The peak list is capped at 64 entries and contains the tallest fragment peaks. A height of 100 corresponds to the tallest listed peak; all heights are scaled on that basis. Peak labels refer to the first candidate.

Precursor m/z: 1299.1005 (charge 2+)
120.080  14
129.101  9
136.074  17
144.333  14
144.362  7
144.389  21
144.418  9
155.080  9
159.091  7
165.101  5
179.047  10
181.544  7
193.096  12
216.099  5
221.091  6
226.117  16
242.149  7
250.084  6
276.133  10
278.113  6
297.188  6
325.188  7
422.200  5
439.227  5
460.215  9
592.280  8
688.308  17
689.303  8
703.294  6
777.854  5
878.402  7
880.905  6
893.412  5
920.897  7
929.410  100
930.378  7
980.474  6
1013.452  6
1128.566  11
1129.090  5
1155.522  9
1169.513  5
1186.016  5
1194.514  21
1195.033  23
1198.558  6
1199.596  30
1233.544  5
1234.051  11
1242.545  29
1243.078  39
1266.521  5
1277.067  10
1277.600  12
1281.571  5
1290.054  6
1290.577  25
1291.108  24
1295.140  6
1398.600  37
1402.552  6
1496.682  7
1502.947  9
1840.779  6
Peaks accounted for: y10 (1199.596), b2 (221.091), b5 (592.280), b8 (878.402), b10 (1155.522), b13 (1398.600), b14²⁺ (777.854), b17²⁺ (929.410), b21²⁺ (1169.513), b22²⁺ (1233.544), y2-H2O (242.149), b17-NH3 (1840.779), b17-NH3²⁺ (920.897), a2 (193.096), p-NH3²⁺ (1290.577), internal DRST (460.215), imm(F) (120.080), imm(Y) (136.074), b22²⁺ 13C (1234.051)
Interpretation: GYNTRATNYNAGDRSTDYGIFQI
ID confidence: 90%
Modified residues: none
Molecular formula: C112H165N33O39
Monoisotopic mass: 2596.1942 Da
Precursor mass error: -3.0 ppm
Bonds covered: 9 of 22
From protein: Lysozyme C (LYZ, P61626)
Residues: 55-77
Protein's organism: Homo sapiens
Order taken from the database: G1-Y2, N3-R5, A6-N8, Y9-N10, A11-D13, S15-D17, Y18-F21

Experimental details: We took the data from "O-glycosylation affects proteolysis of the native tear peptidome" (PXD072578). The sample was sourced from Homo sapiens. Recorded for this sample: material: tear fluid; extract: endogenous peptides (10 kDa filtrate). Digestion: none; peptides measured without protease treatment. MS2 spectra: HCD, acquired on Orbitrap Eclipse.